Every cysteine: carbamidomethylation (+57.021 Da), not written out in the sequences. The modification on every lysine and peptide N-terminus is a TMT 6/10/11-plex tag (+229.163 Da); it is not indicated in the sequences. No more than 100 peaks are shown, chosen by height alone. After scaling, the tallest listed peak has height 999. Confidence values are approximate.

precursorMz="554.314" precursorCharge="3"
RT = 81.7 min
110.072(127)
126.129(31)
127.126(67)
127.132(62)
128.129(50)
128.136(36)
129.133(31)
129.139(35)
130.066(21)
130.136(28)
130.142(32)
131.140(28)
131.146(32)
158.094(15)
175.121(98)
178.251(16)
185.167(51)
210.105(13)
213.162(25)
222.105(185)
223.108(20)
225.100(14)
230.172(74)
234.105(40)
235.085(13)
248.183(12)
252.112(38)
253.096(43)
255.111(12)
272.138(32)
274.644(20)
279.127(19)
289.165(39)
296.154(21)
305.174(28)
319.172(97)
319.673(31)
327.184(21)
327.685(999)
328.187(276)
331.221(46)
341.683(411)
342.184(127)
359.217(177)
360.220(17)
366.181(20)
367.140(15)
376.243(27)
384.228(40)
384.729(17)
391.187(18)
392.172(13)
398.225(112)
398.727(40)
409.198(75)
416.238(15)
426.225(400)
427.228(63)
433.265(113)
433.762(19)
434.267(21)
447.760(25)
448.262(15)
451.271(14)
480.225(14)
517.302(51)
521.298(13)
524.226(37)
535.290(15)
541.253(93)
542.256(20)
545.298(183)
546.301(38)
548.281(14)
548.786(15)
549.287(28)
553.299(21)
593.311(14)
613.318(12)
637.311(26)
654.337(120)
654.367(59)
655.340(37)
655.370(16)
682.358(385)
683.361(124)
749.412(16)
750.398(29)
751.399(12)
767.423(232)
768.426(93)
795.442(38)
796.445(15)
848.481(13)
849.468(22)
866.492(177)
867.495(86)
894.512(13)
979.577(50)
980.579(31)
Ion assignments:
110.072  immonium H
126.129  tag reporter
127.126  tag reporter
127.132  tag reporter
128.129  tag reporter
128.136  tag reporter
129.133  tag reporter
129.139  tag reporter
130.136  tag reporter
130.142  tag reporter
131.140  tag reporter
131.146  tag reporter
158.094  y1-NH3
175.121  y1
185.167  LV-CO internal
213.162  LV internal
225.100  DH-CO internal
230.172  tag ion
252.112  HN internal
253.096  DH internal
272.138  y2-NH3
289.165  y2
331.221  a1
341.683  b3++
342.184  b3++ 13C
359.217  b1
360.220  b1 13C
366.181  LDH internal
367.140  DHN internal
398.225  b4++
398.727  b4++ 13C
409.198  y3-NH3
426.225  y3
427.228  y3 13C
447.760  b5++
448.262  b5++ 13C
480.225  LDHN internal
517.302  a2
524.226  y4-NH3
541.253  y4
542.256  y4 13C
545.298  b2
546.301  b2 13C
637.311  y5-NH3
654.337  y5
654.367  a3
655.340  y5 13C
655.370  a3 13C
682.358  b3
683.361  b3 13C
749.412  y6-H2O
750.398  y6-NH3
751.399  y6-NH3 13C
767.423  y6
768.426  y6 13C
795.442  b4
796.445  b4 13C
848.481  y7-H2O
849.468  y7-NH3
866.492  y7
867.495  y7 13C
894.512  b5
979.577  y8
980.579  y8 13C
Best match: EWHLVILDHNR
Est. probability: 99%
Could also be: none in contention
PTMs: only the fixed ones
Share of listed intensity explained: 67%
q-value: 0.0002
Organism: Desulfitobacterium hafniense
Observed mass: 1659.920 Da

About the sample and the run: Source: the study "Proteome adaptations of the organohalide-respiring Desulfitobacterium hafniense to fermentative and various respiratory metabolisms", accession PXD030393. Sample origin: Desulfitobacterium hafniense DCB-2. Experimental condition: strain: DCB-2; material: cells; extract: OFF-Gel peptide fraction; fraction: 07. Proteolysis was carried out with trypsin. MS/MS on Orbitrap Fusion Lumos, fragmentation by HCD.